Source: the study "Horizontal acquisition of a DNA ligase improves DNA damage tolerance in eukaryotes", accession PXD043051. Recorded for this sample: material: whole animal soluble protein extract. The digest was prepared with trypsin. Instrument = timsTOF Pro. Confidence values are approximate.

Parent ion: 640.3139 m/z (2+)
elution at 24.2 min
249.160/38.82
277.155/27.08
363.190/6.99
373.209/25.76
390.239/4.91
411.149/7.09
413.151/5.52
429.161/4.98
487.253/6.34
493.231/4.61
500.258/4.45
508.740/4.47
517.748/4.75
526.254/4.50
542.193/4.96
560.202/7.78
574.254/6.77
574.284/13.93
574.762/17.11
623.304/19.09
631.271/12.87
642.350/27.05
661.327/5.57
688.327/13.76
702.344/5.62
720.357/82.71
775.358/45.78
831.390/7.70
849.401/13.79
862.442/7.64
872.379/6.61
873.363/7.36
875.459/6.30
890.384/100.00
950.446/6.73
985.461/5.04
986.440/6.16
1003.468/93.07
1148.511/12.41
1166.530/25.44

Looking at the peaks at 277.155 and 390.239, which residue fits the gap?
A gap of 113.084 fits leucine or isoleucine (L/I), residue mass 113.084.

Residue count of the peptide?
Residues: 11.

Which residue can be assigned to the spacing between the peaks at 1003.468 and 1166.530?
The step is 163.062; tyrosine (Y) has residue mass 163.063 and matches it.

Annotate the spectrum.
249.160 (a2); 277.155 (b2); 373.209 (y3); 390.239 (b3); 487.253 (y4); 493.231 (y9-H2O²⁺); 574.284 (y5); 574.762 (y10-H2O²⁺); 688.327 (y6); 775.358 (y7); 872.379 (y8-H2O); 873.363 (y8-NH3); 890.384 (y8); 985.461 (y9-H2O); 1003.468 (y9); 1166.530 (y10)

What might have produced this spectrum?
IYIDSNSNPEK
Match confidence: confident